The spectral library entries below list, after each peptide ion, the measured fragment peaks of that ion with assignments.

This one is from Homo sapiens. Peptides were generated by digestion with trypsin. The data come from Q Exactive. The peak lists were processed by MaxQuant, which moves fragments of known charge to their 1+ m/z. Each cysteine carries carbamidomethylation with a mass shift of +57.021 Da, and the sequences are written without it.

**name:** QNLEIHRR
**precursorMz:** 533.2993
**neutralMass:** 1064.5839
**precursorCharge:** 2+
m/z;RA;annotation
181.061;11;
197.103;8;
198.087;10;
225.098;21;b2-H2O
226.082;13;b2-NH3
239.094;8;
243.108;14;b2
252.145;6;
277.141;7;
291.184;11;y4++
294.142;9;
311.171;12;
314.192;6;y2-NH3
338.182;10;b3-H2O
339.165;15;b3-NH3
408.246;7;
412.248;6;y6++
425.261;8;
451.251;29;y3-NH3
467.226;9;b4-H2O
468.216;8;b4-NH3
468.275;6;y3
494.277;8;
515.782;17;
521.333;6;
524.294;34;p-H2O++
564.338;22;y4-NH3
650.373;11;
667.389;6;
693.380;20;y5-NH3
710.407;6;y5
806.463;18;y6-NH3
891.481;14;b7
909.488;11;
920.509;12;y7-NH3
937.526;7;y7
1013.524;8;
1031.544;21;
1048.567;63;
1065.592;100;p
$$$$
Reliability: near certain

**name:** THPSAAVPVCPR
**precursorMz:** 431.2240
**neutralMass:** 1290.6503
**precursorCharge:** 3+
m/z;RA;annotation
185.092;4;int. PS
195.088;7;
197.128;6;int. VP
208.953;6;
210.951;4;
211.119;3;a2
212.139;3;
221.104;2;b2-H2O
222.087;4;
235.119;3;int. HP
238.119;5;int. PSA-H2O
239.114;26;b2
255.146;10;y2-NH3
256.128;10;int. PSA
272.172;9;y2
299.171;5;
324.167;1;
327.167;21;int. PSAA
344.976;7;
357.159;9;int. PVC
359.029;4;
361.026;15;
398.148;3;
412.874;65;
415.177;6;y3-NH3
423.198;2;b4
435.235;5;y8++
448.846;2;
476.225;4;b5-H2O
494.235;5;b5
531.270;30;y4
537.282;3;a6
547.265;3;b6-H2O
565.274;19;b6
611.300;1;y5-NH3
628.324;100;y5
664.345;2;b7
719.377;5;
958.286;1;
1046.972;1;
$$$$
Reliability: near certain